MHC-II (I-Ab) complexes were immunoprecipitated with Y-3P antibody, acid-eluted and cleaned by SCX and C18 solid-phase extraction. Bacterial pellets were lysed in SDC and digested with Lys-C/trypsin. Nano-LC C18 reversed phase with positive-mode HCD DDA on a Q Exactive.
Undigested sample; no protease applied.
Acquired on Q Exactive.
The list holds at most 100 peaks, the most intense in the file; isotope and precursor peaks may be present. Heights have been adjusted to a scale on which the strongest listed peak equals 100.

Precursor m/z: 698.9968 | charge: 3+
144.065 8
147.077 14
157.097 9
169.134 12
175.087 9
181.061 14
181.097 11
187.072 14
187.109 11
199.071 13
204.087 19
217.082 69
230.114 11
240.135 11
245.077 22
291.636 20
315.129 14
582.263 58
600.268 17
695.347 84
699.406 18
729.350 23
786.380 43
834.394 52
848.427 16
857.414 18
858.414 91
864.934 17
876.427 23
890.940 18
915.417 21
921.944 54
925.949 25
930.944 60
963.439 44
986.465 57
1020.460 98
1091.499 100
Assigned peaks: 1091.50: y11 | 1020.46: y10 | 858.41: b7-H2O | 695.35: b6-H2O | 217.08: a2 | 930.94: b17^2 | 582.26: b5-H2O | 986.47: b8-H2O | 921.94: b17-H2O^2 | 834.39: y8 | 963.44: y9 | 925.95: y17^2 | 876.43: b7 | 245.08: b2 | 291.64: b5-H2O^2 | 600.27: b5 | 848.43: a7 | 187.07: DA internal | 315.13: DAQ internal
Rank 1: EDAQRLYQAGEGRLGTDES
Estimated probability: 90%
Competing matches: -
PTMs: none; Formula: C85H135N27O35; Monoisotopic mass: 2093.9614 Da; Error: +3.4 ppm; Bond coverage: 8 of 18; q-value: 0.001; Species: Mus musculus; Stretches of unproven order: E1-D2, A3-R5, L6-Y7, G12-D17, E18-S19